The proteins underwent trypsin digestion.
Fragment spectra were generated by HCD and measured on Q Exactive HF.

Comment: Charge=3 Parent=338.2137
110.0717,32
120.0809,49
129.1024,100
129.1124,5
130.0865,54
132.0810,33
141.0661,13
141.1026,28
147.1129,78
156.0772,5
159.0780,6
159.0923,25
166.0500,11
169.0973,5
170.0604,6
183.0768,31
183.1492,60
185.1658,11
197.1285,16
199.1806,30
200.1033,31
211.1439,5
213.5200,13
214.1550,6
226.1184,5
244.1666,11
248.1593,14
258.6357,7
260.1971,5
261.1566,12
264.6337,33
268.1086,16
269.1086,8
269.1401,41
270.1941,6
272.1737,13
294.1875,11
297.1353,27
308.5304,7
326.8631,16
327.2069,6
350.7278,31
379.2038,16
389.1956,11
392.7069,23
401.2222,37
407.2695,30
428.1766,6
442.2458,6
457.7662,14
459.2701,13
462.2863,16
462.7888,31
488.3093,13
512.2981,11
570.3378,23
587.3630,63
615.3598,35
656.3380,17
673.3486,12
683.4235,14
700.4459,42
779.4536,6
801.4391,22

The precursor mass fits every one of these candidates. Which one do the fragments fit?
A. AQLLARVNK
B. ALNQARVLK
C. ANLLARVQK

A, peptide AQLLARVNK. Matching b and y ions: 9 for A, 2 for B and 1 for C.

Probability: 99%
Marked peaks:
- 129.10: y1-H2O
- 147.11: y1
- 587.36: y5
- 130.09: y1-NH3
- 700.45: y6
- 183.08: b2-NH3
- 462.79: y8-NH3 2+
- 350.73: y6 2+
- 200.10: b2
- 407.27: y7 2+
- 570.34: y5-NH3
- 683.42: y6-NH3
- 261.16: y2
- 294.19: y5 2+
- 327.21: b6 2+
- 129.11: R immonium